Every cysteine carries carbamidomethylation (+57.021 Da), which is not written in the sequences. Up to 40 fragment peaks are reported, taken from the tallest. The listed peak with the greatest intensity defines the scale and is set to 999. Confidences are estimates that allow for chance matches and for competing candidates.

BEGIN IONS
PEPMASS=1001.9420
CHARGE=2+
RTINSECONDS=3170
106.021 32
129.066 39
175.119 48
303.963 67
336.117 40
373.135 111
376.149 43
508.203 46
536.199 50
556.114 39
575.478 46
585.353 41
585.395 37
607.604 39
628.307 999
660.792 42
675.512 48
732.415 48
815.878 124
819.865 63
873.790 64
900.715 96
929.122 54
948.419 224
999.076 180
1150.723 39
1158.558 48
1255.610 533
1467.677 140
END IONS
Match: GAEDYPDPPLPHSYSSDR, 90%
Molecular formula: C87H123N23O32; Precursor error: -0.5 ppm; Explained intensity: 71%; Protein: Sorbin and SH3 domain-containing protein 2 (Sorbs2, Q3UTJ2)
Fragment assignments:
  129.066 b(2)
  175.119 y(1)
  373.135 b(4)
  376.149 int(DYP)
  508.203 a(5)
  536.199 b(5)
  628.307 y(11) 2+
  815.878 y(14) 2+
  948.419 y(8)
  1158.558 y(10)
  1255.610 y(11)
  1467.677 y(13)

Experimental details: The sample material stems from Mus musculus. Sample conditions: strain: mHippoE-2; material: hippocampal cell line lysate; extract: RNA pulldown, streptavidin-agarose, biotin elution. The peptides come from proteins digested with trypsin. Spectrometer: Q Exactive HF.